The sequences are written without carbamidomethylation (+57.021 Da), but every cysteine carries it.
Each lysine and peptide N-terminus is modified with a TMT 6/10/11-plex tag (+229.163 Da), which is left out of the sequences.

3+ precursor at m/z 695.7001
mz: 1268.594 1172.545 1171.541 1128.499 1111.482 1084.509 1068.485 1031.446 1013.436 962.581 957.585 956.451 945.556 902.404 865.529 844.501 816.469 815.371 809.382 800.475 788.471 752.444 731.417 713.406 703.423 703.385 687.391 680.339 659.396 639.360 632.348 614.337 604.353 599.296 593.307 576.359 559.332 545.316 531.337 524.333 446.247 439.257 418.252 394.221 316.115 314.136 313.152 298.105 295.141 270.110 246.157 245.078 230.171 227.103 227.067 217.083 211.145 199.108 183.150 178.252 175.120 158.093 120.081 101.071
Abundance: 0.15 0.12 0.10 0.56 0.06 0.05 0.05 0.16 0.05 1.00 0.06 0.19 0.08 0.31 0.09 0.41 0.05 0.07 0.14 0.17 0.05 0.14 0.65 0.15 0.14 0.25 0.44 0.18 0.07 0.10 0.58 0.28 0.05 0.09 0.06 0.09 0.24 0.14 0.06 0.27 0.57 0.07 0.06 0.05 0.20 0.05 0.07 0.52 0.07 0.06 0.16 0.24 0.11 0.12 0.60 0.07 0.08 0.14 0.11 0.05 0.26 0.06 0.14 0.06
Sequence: TDVSVLLPESSENYFR, almost certain
Molecular formula: C90[13C]4H146N21[15N]O31
Share of listed intensity explained: 42%
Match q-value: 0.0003
Precursor neutral mass: 2084.078 Da
Order not shown by the fragments: T1-D2, S11-E12, N13-F15
Fragment ions: y1 175.12, y4 599.30, y6 815.37, y7 902.40, y8 1031.45, y9 1128.50, b2 446.25, b3 545.32, b4 632.35, b5 731.42, b6 844.50, b7 957.59, y1-NH3 158.09, y8-H2O 1013.44, y9-NH3 1111.48, b4-H2O 614.34, b5-H2O 713.41, a2 418.25, a4 604.35, a5 703.42, internal PES 314.14, Imm-F 120.08, intact tag 230.17

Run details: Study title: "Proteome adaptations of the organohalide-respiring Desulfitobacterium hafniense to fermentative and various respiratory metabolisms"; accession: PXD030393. The material is from Desulfitobacterium hafniense DCB-2. Digestion enzyme: trypsin. Acquisition: HCD on Orbitrap Fusion Lumos.